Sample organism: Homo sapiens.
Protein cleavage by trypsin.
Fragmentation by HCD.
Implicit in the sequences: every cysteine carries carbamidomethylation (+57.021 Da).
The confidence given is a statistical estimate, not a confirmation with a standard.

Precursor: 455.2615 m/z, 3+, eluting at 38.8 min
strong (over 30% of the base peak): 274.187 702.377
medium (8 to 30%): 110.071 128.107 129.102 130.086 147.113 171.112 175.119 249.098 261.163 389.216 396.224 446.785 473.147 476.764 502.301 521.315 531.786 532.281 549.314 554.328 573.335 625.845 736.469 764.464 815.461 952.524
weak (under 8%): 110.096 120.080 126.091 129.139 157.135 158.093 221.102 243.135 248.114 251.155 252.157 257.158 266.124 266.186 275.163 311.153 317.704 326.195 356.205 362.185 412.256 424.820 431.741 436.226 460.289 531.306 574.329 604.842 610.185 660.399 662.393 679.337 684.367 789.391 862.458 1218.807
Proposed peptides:
1. [Acetyl]-LKQHIEAIDVR (99%)
Modified residues: acetylation on the N-terminus; Chemical formula: C60H102N18O18; Calculated mass: 1362.7619 Da; Source protein: Apolipoprotein B-100 (APOB, P04114); Position in protein: 2285-2295; Species: Homo sapiens
Peak annotations: 110.071 is immonium H, 128.107 is a1+, 158.093 is y1-NH3+, 175.119 is y1+, 243.135 is IE internal, 257.158 is y2-NH3+, 266.124 is QH internal, 266.186 is b2-H2O+, 274.187 is y2+, 275.163 is b4++, 389.216 is y3+, 396.224 is b6++, 412.256 is b3+, 431.741 is b7++, 476.764 is y8++, 502.301 is y4+, 531.306 is b4-H2O+, 531.786 is y9-H2O++, 549.314 is b4+, 573.335 is y5+, 604.842 is y10++, 662.393 is b5+, 684.367 is y6-H2O+, 702.377 is y6+, 815.461 is y7+, 952.524 is y8+